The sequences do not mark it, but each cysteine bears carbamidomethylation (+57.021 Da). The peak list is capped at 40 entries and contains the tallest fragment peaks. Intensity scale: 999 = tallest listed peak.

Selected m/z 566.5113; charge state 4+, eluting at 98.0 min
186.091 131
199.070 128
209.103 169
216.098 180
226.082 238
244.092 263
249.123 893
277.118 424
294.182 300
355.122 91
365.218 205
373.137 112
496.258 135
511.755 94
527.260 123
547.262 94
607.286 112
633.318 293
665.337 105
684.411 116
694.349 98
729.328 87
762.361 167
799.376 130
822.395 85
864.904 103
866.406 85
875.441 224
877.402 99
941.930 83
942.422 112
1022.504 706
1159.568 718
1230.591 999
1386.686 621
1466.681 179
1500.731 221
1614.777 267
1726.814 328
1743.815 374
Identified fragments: {"294.182": "y2", "365.218": "y3", "496.258": "y4", "633.318": "y5", "762.361": "y6", "875.441": "y7", "1022.504": "y8", "511.755": "y8^2", "1159.568": "y9", "1230.591": "y10", "665.337": "y11^2", "1386.686": "y12", "1500.731": "y13", "1614.777": "y14", "1743.815": "y15", "277.118": "b2", "607.286": "y10-17^2", "799.376": "y14-17^2", "1726.814": "y15-17", "249.123": "a2", "209.103": "AH internal", "216.098": "EN-28 internal", "226.082": "EN-18 internal", "244.092": "EN internal", "355.122": "ENE-18 internal", "373.137": "ENE internal", "527.260": "HFLE internal"}
Call: FENEENNGVAHFLEHMAFK
Probability: 0.99
Not ruled out: none close
PTMs: none
Theoretical neutral mass: 2262.0164 Da
Intensity explained: 86%
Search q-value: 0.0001
Order taken from the database: F1-E2, N3-E4, F18-K19

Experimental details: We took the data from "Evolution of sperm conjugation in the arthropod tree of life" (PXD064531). Experimental condition: organism: Cuerna striata; material: spermatostyles (pooled from several males); extract: SDS-PAGE gel slice, in-gel tryptic digest; fraction: gel slice 3. The protease here was trypsin. The peptides were measured on Orbitrap Fusion Lumos.